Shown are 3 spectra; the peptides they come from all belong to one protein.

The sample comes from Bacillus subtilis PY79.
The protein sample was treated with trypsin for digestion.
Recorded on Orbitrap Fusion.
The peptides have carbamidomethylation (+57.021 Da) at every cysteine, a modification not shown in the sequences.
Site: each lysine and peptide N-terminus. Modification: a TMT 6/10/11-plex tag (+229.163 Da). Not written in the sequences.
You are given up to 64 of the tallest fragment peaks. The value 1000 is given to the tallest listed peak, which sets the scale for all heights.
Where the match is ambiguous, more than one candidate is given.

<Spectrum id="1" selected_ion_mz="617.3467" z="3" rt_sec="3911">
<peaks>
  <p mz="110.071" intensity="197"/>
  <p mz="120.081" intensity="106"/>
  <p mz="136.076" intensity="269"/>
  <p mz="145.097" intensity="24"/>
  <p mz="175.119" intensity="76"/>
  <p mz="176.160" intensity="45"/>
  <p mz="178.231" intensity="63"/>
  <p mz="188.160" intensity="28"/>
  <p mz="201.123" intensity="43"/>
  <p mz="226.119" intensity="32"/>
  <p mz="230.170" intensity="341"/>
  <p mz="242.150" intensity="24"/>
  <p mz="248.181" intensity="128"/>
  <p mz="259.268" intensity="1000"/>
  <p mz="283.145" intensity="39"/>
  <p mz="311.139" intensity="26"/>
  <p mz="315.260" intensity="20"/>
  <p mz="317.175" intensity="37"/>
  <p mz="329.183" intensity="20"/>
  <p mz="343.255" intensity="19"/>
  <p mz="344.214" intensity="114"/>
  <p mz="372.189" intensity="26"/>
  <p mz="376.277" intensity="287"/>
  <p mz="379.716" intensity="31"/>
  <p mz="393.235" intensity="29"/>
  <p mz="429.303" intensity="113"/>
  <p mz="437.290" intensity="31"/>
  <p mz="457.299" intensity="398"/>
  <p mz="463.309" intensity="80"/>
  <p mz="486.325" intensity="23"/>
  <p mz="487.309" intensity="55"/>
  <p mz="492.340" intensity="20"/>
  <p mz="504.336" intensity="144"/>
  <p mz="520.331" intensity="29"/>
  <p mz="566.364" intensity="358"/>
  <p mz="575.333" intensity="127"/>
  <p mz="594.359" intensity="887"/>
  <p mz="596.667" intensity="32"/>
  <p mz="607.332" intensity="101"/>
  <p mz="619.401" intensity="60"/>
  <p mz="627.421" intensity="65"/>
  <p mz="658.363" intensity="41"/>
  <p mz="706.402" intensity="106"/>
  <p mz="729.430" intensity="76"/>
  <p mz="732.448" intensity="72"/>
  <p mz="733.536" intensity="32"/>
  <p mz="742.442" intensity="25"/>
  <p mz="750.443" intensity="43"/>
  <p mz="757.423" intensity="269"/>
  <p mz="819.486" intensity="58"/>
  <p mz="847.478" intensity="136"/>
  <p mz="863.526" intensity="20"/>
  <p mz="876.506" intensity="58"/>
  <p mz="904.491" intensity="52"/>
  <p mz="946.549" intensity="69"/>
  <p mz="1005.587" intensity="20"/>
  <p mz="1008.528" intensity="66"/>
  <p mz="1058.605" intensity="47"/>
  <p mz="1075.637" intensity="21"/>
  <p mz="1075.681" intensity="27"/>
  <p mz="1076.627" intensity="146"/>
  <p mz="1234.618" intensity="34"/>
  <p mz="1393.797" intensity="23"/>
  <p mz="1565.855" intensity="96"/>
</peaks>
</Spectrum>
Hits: {"NLHYFVDDLQK": "99%"}
Peak identities: b3 at 594.359, b2 at 457.299, a3 at 566.364, tag ion at 230.170, y1 at 376.277, Y immonium at 136.076, b4 at 757.423, H immonium at 110.071, y2 at 504.336, y5 at 847.478, b1 at 344.214, a2 at 429.303, F immonium at 120.081, a4 at 729.430, y4 at 732.448, y6 at 946.549, y2-NH3 at 487.309, b5 at 904.491, int. YF-CO at 283.145, int. YF at 311.139, int. LQ at 242.150, y2-H2O at 486.325

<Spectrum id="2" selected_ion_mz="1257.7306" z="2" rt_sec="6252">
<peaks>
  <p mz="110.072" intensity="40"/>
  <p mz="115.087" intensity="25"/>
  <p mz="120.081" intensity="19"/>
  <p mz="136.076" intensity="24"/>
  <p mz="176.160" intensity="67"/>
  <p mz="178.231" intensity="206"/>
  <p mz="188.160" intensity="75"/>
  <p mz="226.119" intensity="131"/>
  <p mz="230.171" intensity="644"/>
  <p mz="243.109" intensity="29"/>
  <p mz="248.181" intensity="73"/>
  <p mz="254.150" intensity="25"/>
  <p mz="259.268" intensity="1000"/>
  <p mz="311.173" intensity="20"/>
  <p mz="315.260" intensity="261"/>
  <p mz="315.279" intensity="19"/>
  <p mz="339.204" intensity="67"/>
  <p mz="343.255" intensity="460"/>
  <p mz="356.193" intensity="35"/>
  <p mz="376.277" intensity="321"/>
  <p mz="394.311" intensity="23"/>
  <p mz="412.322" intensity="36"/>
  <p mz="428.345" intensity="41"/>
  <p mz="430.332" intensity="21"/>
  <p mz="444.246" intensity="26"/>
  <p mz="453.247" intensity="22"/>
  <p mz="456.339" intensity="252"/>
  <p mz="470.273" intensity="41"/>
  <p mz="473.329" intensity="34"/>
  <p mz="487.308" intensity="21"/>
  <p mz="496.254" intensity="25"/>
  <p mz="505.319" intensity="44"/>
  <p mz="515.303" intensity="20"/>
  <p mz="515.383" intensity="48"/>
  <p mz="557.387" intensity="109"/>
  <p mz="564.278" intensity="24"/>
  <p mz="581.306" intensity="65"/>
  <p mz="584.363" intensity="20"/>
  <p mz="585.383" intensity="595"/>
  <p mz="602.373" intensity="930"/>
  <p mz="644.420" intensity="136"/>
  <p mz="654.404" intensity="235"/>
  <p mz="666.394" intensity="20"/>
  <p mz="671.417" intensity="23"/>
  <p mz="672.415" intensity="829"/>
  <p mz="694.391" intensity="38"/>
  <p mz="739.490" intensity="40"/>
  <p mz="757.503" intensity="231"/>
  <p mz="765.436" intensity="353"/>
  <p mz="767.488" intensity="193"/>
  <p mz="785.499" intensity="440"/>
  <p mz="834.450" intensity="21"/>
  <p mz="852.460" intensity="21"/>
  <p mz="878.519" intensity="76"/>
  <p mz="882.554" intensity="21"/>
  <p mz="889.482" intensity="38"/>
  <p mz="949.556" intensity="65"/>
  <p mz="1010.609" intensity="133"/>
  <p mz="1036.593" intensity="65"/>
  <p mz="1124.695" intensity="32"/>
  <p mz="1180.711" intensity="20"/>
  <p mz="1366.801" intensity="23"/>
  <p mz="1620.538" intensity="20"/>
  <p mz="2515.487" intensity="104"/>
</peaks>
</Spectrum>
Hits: {"IIESLPQLGGQLSALYPEK": "99%"}
Peak identities: y3 at 602.373, b4 at 672.415, tag ion at 230.171, b3 at 585.383, b1 at 343.255, b5 at 785.499, y4 at 765.436, y1 at 376.277, a1 at 315.260, b2 at 456.339, b4-H2O at 654.404, a5 at 757.503, b5-H2O at 767.488, a4 at 644.420, b7 at 1010.609, int. PQ at 226.119, a3 at 557.387, y5 at 878.519, int. LPQ at 339.204, y6 at 949.556, y7 at 1036.593, int. PQLGGQ at 581.306, y2 at 505.319, a2 at 428.345, int. QLGG at 356.193, int. GGQ at 243.109, Y immonium at 136.076, int. PQLGG at 453.247, b6 at 882.554, y2-H2O at 487.308, y3-H2O at 584.363, b9 at 1180.711

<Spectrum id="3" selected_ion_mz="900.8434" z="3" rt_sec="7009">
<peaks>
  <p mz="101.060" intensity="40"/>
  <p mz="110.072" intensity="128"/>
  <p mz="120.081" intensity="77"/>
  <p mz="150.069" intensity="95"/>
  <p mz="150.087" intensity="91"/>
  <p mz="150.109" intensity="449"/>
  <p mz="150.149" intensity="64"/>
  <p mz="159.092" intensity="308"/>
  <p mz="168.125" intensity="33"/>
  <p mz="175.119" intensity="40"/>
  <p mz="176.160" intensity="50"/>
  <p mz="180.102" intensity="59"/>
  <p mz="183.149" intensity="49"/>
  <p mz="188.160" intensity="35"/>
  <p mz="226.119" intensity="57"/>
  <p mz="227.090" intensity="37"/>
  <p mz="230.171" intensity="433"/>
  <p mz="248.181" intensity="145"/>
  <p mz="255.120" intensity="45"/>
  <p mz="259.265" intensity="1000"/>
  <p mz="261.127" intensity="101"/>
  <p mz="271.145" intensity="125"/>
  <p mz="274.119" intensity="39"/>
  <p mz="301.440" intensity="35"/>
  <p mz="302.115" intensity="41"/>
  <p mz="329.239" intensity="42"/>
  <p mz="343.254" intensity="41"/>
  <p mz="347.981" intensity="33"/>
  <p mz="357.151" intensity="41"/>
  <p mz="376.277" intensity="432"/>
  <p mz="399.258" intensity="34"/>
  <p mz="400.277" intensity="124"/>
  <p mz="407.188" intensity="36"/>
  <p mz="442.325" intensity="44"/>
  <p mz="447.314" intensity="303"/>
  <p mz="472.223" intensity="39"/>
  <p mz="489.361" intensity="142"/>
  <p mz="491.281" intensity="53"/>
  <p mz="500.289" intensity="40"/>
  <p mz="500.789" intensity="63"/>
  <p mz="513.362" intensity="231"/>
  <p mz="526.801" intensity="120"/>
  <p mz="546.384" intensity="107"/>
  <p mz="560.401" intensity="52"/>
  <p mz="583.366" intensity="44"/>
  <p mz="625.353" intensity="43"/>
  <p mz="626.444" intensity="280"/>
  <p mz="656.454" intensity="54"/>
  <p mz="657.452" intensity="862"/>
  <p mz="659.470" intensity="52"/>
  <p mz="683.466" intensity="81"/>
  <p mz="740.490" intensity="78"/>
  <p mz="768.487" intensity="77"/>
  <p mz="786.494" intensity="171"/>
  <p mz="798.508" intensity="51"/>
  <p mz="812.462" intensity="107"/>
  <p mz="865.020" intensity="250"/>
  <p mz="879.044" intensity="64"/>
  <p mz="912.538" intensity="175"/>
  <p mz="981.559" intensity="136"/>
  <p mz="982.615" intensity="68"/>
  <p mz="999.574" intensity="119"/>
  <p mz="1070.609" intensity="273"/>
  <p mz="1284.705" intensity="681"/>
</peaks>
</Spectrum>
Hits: {"VAILGGGDSAVDWALM[Oxidation]LEPIAK": "99%"}
Peak identities: y4 at 657.452, b12 at 1284.705, tag ion at 230.171, y1 at 376.277, W immonium at 159.092, y2 at 447.314, b4 at 626.444, b10 at 1070.609, b3 at 513.362, b8 at 912.538, y5 at 786.494, b9-H2O at 981.559, b2 at 400.277, b9 at 999.574, int. LM[Oxidation] at 261.127, b5 at 683.466, b6 at 740.490, y5-H2O at 768.487, y7-CH4SO at 982.615, y3 at 560.401, b1 at 329.239, int. DW at 302.115, int. AVDW at 472.223, int. DW-CO at 274.119

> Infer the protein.
Ferredoxin--NADP reductase 2 (yumC, O05268).

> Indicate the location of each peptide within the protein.
IIESLPQLGGQLSALYPEK (35-53), NLHYFVDDLQK (141-151), VAILGGGDSAVDWALMLEPIAK (157-178).

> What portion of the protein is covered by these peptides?
The peptides cover 52 of the 332 residues, i.e. 16%.